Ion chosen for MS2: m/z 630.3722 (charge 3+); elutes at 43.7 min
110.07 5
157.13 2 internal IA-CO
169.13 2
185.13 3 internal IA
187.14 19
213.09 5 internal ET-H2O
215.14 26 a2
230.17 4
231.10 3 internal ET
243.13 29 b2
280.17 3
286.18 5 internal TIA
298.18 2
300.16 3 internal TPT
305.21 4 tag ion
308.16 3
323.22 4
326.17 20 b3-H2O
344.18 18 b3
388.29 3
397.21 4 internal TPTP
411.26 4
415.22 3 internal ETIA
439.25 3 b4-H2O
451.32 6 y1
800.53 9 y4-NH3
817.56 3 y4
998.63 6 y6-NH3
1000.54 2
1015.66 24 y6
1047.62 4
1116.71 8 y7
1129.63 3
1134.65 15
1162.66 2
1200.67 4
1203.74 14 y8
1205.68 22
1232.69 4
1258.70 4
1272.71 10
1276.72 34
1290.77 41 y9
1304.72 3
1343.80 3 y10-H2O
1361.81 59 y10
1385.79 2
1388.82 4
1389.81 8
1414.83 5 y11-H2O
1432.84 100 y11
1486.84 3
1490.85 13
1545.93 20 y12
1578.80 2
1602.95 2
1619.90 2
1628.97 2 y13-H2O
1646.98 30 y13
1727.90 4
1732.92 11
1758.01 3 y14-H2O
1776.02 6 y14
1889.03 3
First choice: IETIAASSTPTPIRK[TMTpro] - 99%
Chemical formula: C77[13C]7H146N20[15N]2O26
Calculated mass: 1888.0954 Da
Error: -0.3 ppm
Explained intensity: 69%
Cleavages seen: 11 of 14

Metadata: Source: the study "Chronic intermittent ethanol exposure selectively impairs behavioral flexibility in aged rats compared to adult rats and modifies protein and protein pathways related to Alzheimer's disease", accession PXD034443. Sample source (organism): Rattus norvegicus. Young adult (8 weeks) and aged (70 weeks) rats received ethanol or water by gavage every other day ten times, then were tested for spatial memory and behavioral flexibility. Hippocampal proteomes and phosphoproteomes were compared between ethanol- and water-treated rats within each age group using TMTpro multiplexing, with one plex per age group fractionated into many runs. The protease here was trypsin. Mass spectrometer used: Q Exactive HF.